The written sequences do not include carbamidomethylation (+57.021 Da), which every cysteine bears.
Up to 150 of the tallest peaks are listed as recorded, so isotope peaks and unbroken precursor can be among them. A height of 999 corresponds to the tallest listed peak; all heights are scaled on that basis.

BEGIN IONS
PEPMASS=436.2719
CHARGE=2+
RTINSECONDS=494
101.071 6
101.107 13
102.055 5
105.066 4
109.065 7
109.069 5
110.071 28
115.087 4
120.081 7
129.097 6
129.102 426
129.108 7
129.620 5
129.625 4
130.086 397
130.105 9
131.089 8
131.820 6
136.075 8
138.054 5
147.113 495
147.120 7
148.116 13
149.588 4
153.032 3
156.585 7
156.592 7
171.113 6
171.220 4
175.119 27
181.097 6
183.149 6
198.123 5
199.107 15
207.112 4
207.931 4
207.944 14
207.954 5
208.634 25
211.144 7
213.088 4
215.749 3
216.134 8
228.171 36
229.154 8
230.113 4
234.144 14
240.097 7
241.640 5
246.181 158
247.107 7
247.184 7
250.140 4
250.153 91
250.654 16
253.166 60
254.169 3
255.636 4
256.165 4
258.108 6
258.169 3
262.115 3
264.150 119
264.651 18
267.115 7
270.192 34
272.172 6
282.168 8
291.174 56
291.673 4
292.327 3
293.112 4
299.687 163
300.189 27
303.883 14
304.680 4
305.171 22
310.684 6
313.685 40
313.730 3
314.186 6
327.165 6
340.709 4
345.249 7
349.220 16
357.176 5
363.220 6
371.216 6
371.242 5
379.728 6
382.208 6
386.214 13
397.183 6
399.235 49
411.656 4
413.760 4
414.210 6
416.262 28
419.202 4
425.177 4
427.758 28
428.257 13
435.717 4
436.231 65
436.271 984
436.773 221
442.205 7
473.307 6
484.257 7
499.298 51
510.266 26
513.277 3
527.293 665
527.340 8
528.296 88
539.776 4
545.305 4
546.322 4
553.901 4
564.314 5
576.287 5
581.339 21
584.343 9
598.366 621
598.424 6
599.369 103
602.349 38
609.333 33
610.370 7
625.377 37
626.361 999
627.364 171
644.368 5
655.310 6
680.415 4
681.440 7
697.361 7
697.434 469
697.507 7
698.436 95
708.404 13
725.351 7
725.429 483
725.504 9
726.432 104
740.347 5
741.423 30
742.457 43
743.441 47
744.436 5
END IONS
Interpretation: LREQVVK (high, 99%)
Molecular formula: C38H70N12O11; Calculated mass: 870.5287 Da; Measured neutral mass: 870.529 Da
Interpreted peaks:
147.113: y1
246.181: y2
345.249: y3
473.307: y4
602.349: y5
379.728: y6 2+
270.192: b2
399.235: b3
527.293: b4
264.150: b4 2+
626.361: b5
313.685: b5 2+
725.429: b6
363.220: b6 2+
129.102: y1-H2O
130.086: y1-NH3
228.171: y2-H2O
229.154: y2-NH3
584.343: y5-H2O
741.423: y6-NH3
371.216: y6-NH3 2+
253.166: b2-NH3
382.208: b3-NH3
510.266: b4-NH3
255.636: b4-NH3 2+
609.333: b5-NH3
304.680: b5-H2O 2+
305.171: b5-NH3 2+
708.404: b6-NH3
371.242: a3
499.298: a4
598.366: a5
697.434: a6
427.758: p-NH3 2+
436.271: p 2+
230.113: internal EQ-CO
240.097: internal EQ-H2O
258.108: internal EQ
357.176: internal EQV
414.210: internal REQ
513.277: internal REQV
101.071: immonium Q
101.107: immonium K
102.055: immonium E
131.089: y1-NH3 13C
148.116: y1 13C
247.184: y2 13C
254.169: b2-NH3 13C
264.651: b4 2+ 13C
314.186: b5 2+ 13C
428.257: p-NH3 2+ 13C
436.773: p 2+ 13C
528.296: b4 13C
599.369: a5 13C
627.364: b5 13C
698.436: a6 13C
726.432: b6 13C

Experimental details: Taxon: Homo sapiens. Digestion was done with trypsin. Fragment spectra were generated by HCD and measured on Q Exactive.